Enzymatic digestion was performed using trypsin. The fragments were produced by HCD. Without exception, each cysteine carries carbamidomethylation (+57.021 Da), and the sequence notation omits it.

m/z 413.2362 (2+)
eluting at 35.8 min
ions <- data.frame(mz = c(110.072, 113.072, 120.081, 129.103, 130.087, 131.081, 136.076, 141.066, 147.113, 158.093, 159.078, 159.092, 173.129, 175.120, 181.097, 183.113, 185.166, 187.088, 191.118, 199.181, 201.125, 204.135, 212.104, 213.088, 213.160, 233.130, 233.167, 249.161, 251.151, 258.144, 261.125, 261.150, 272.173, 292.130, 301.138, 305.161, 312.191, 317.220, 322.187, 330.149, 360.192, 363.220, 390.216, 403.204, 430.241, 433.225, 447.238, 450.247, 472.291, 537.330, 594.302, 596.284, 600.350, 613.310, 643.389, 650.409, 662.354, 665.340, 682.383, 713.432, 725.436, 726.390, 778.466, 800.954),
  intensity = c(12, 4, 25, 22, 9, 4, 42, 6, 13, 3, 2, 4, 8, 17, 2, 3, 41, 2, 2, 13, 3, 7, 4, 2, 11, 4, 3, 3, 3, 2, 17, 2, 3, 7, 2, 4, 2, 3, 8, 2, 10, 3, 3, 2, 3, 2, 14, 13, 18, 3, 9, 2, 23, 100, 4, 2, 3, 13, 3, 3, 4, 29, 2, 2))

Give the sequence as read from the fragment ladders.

In neutral form, the 2+ precursor at m/z 413.2362 has a mass of 824.458 Da.

y series, C-terminal end first, starting from the mass of water plus a proton (19.018):
y1 175.120: +156.102 = R
y2 322.187: +147.067 = F
y3 450.247: +128.060 = Q
y4 613.310: +163.063 = Y
y5 726.390: +113.080 = L/I
The last y ion falls 99.08 short of MH+, which corresponds to V

Peptide match VLYQFR; calc. mass 824.454 Da. Caveat: nothing in these steps tells L from I.

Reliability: confident
Assignments: 120.081 immonium F | 136.076 immonium Y | 158.093 y1-NH3 | 175.120 y1 | 185.166 a2 | 213.160 b2 | 292.130 YQ internal | 305.161 y2-NH3 | 322.187 y2 | 433.225 y3-NH3 | 450.247 y3 | 596.284 y4-NH3 | 613.310 y4 | 726.390 y5